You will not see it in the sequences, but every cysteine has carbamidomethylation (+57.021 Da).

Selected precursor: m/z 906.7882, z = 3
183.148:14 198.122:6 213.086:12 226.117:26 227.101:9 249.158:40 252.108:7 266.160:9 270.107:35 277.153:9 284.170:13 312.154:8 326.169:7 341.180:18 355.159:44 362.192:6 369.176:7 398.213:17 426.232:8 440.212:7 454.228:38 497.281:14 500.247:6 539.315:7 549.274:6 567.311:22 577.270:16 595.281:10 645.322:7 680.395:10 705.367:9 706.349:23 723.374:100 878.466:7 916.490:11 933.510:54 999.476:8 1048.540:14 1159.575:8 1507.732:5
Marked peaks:
m/z 284.17: y(2) +HK
m/z 398.21: y(3) +N
m/z 497.28: y(4) +V
m/z 723.37: y(6) +PE
m/z 362.19: y(6)(2+)
m/z 933.51: y(8) +PI
m/z 1048.54: y(9) +D
m/z 277.15: b(2) +YL
m/z 645.32: b(6)
m/z 999.48: b(9) +PQE
m/z 266.16: y(2)-H2O
m/z 705.37: y(6)-H2O
m/z 706.35: y(6)-NH3
m/z 916.49: y(8)-NH3
m/z 1159.58: y(10)-NH3
m/z 249.16: a(2)
m/z 198.12: int(PQ-CO)
m/z 213.09: int(PD)
m/z 226.12: int(PQ)
m/z 227.10: int(PE)
m/z 252.11: int(NH)
m/z 270.11: int(GPD)
m/z 312.15: int(PDV)
m/z 326.17: int(DPI)
m/z 355.16: int(PQE)
m/z 369.18: int(GPDV)
m/z 440.21: int(DVPQ)
m/z 454.23: int(VPQE)
m/z 567.31: int(PQEVL)
m/z 577.27: int(PEVNH)
m/z 680.40: int(PQEVLL)
Sequence: YLGPDVPQEVLLW[Dioxidation]QDPIPEVNHK (prob. 0.40)

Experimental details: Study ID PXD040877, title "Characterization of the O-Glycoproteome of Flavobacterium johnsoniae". Derived from Flavobacterium johnsoniae UW101. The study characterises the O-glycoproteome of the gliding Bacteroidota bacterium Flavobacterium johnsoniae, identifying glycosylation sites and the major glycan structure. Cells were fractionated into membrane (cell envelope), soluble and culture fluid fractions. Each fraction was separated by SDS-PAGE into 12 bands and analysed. Recorded for this sample: strain: UW101; material: soluble fraction; extract: SDS-PAGE gel bands, trypsin digest. The proteins were cleaved with trypsin. The spectra were recorded on Orbitrap Fusion Lumos.